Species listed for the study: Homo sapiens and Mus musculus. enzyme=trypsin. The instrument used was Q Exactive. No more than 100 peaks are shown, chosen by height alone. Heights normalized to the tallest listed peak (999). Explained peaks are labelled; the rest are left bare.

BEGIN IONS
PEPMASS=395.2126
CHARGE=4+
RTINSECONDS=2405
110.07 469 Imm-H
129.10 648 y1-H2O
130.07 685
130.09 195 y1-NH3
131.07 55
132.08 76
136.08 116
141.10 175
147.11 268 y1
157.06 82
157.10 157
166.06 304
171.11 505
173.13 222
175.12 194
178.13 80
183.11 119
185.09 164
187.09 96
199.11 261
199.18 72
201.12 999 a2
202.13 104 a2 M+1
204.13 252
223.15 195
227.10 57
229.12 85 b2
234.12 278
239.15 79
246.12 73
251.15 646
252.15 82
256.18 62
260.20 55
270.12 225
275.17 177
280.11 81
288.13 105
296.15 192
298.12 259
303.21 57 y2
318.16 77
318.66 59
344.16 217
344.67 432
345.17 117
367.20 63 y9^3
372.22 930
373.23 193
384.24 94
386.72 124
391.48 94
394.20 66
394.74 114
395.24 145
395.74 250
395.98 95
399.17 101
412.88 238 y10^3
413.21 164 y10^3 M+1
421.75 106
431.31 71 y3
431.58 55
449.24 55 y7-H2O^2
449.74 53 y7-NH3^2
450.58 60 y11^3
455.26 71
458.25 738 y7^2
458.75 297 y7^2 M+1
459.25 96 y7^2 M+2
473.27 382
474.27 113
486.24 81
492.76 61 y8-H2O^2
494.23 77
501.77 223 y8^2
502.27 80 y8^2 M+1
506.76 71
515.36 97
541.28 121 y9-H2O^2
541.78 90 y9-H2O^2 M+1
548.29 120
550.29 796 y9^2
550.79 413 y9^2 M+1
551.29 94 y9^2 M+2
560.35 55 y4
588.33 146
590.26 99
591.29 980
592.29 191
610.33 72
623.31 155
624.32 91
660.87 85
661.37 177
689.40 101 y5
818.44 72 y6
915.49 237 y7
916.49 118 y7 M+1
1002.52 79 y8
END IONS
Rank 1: DLLHPSPEEEKRK
Confidence in the match: 0.99
Calculated monoisotopic mass: 1576.8209 Da
Precursor error: +0.2 ppm
Explained intensity: 37%
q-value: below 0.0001
Residues whose order the peaks leave open: D1-L2